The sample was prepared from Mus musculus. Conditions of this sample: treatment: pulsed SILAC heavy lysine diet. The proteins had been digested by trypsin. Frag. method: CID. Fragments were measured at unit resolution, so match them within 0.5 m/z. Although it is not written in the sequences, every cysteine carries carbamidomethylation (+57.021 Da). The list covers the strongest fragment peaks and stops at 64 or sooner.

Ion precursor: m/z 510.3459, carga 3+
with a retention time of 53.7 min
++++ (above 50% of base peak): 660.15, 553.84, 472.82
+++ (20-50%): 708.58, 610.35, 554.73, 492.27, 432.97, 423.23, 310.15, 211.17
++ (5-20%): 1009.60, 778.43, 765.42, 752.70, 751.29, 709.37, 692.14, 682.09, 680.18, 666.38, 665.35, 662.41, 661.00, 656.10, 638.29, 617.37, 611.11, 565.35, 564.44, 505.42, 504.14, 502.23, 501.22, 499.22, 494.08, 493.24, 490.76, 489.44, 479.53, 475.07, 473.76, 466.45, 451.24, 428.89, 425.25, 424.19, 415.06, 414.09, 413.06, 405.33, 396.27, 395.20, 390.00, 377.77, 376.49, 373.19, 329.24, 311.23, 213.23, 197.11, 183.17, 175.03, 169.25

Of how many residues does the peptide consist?
Peptide length = 14 residues.

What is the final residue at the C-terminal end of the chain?
K, lysine.

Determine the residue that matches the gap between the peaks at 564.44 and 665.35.
A difference of 100.91 is observed; it matches threonine (T), residue mass 101.05.

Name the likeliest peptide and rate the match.
LPVLPPK(+6)LTLLNAK(+6), probability 0.99

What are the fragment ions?
a2 = 183.17, b2 = 211.17, b3 = 310.15, b7++ = 376.49, y7++ = 390.00, a4 = 395.20, b4 = 423.23, b8++ = 432.97, y4 = 451.24, y13+++ = 472.82, a5 = 492.27, b5-H2O = 502.23, y9++ = 505.42, y10++ = 553.84, y5 = 564.44, y11++ = 610.35, b6 = 617.37, y12++ = 660.15, y6 = 665.35, y6 iso1 = 666.38, y13++ = 708.58, y7 = 778.43, y9 = 1009.60